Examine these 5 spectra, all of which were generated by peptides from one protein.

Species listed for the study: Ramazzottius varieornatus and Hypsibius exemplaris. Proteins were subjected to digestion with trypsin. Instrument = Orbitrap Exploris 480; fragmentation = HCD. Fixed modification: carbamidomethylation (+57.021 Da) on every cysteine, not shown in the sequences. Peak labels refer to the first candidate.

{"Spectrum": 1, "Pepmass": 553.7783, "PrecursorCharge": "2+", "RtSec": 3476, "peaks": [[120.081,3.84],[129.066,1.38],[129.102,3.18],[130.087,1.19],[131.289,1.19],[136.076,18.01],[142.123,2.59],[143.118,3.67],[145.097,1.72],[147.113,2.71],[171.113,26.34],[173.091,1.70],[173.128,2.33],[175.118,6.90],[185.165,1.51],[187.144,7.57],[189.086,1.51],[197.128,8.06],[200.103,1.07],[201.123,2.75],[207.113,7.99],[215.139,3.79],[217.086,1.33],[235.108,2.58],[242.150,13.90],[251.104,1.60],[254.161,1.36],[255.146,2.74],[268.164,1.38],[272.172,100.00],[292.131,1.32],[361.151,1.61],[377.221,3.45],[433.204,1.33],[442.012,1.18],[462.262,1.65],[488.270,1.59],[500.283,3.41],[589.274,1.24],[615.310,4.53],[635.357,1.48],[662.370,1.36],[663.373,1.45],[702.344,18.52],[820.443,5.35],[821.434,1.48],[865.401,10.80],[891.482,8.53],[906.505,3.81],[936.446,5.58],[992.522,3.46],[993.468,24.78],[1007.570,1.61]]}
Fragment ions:
int GA	129.066
immonium Y	136.076
a2	143.118
b2	171.113
y1	175.118
int AY-CO	207.113
int AY	235.108
b3	242.150
int YS	251.104
y2-H2O	254.161
y2-NH3	255.146
y2	272.172
int GAY	292.131
y7^2+	433.204
y4	500.283
y5	615.310
y6	702.344
y7	865.401
y8	936.446
y9	993.468
Candidates:
1. IGAYSDLDPR | 0.99

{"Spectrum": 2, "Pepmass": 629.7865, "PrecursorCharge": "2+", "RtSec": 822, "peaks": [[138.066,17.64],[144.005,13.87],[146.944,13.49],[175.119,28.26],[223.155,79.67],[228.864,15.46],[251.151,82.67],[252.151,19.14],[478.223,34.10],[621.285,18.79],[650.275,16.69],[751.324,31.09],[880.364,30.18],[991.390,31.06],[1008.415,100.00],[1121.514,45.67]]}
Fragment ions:
y1	175.119
a2	223.155
b2	251.151
y4	478.223
y6	650.275
y7	751.324
y8	880.364
y9-NH3	991.390
y9	1008.415
y10	1121.514
Candidates:
1. HLQETGDSTDR | 0.99

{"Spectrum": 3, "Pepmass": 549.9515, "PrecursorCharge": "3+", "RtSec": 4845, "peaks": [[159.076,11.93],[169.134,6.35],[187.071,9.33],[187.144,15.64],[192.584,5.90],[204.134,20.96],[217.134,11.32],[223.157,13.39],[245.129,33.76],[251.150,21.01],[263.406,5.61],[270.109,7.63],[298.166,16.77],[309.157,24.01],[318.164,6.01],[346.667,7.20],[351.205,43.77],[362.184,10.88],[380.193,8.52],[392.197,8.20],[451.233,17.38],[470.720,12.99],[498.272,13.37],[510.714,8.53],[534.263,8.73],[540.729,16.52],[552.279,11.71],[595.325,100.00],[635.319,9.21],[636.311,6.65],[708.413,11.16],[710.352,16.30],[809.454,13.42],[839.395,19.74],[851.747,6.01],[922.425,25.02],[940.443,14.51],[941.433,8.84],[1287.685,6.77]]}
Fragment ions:
int TG	159.076
int GE	187.071
y2	204.134
int PF-CO	217.134
a2	223.157
int PF	245.129
b2	251.150
y5^2+	298.166
b6-H2O^2+	318.164
b7-H2O^2+	346.667
y3	351.205
b3-H2O	362.184
b3	380.193
int PFF	392.197
b4	451.233
b9^2+	470.720
y4	498.272
b5-H2O	534.263
b5	552.279
y5	595.325
b6-H2O	635.319
y6	708.413
b7	710.352
y7	809.454
b8	839.395
b9-H2O	922.425
b9	940.443
Candidates:
1. HLEATTGETLPFFGK | 0.99

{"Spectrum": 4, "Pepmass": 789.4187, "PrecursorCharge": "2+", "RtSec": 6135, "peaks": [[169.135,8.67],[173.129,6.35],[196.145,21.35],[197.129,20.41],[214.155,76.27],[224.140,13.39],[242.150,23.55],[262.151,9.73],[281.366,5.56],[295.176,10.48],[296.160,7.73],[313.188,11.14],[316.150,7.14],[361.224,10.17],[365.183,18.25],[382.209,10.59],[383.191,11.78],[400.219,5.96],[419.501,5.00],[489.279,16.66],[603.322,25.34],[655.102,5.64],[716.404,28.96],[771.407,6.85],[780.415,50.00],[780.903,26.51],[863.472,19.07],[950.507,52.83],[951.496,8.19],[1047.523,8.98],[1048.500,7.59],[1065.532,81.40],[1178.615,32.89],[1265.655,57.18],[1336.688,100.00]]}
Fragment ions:
a2	214.155
b2-H2O	224.140
b2	242.150
y2	262.151
b3-H2O	295.176
b3-NH3	296.160
b3	313.188
int SLD	316.150
y3	361.224
b4-H2O	382.209
b4-NH3	383.191
b4	400.219
y5	489.279
y6	603.322
y7	716.404
parent-H2O^2+	780.415
parent-NH3^2+	780.903
y8	863.472
y9	950.507
y10-H2O	1047.523
y10-NH3	1048.500
y10	1065.532
y11	1178.615
y12	1265.655
y13	1336.688
Candidates:
1. QIASLDSFLNGAVSR | 0.99

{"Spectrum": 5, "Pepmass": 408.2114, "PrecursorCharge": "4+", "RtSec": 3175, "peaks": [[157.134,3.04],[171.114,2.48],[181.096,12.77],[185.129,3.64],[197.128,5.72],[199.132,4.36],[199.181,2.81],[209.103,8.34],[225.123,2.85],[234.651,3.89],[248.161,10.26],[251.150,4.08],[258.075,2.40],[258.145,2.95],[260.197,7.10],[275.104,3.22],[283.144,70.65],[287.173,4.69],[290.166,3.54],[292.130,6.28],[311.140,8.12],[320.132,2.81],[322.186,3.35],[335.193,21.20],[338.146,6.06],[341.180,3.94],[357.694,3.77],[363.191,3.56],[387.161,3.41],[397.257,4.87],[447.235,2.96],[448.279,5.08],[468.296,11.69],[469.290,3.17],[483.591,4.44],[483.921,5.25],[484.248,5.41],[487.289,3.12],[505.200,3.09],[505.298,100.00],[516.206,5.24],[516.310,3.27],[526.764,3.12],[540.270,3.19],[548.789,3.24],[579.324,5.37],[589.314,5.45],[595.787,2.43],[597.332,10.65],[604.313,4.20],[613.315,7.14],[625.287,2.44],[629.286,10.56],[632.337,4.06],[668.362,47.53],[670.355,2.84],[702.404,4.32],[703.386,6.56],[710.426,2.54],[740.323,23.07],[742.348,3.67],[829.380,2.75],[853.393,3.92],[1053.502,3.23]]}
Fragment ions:
y3^2+	199.132
y4^2+	234.651
y2	260.197
b2-NH3	275.104
y5-H2O^2+	290.166
b2	292.130
y3	397.257
y4	468.296
y9-NH3^2+	540.270
y9^2+	548.789
y5-H2O	579.324
y5	597.332
y10-H2O^2+	604.313
y10^2+	613.315
y6	710.426
Candidates:
1. YQLERDDLEAHIK | 0.99
Probably co-isolated: FYGISTK, 2+, precursor 408.22. Ions: y2 248.161, b2 311.140, y3 335.193, y4 448.279, y5 505.298, y6 668.362

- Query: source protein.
  Dihydropyrimidine dehydrogenase [NADP(+)] (RvY_09459-1, A0A1D1VBV4, Ramazzottius varieornatus).

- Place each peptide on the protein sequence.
  HLEATTGETLPFFGK (867-881), YQLERDDLEAHIK (882-894), HLQETGDSTDR (908-918), QIASLDSFLNGAVSR (927-941), IGAYSDLDPR (942-951).

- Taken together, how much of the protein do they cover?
  64 of 1054 residues covered (6%).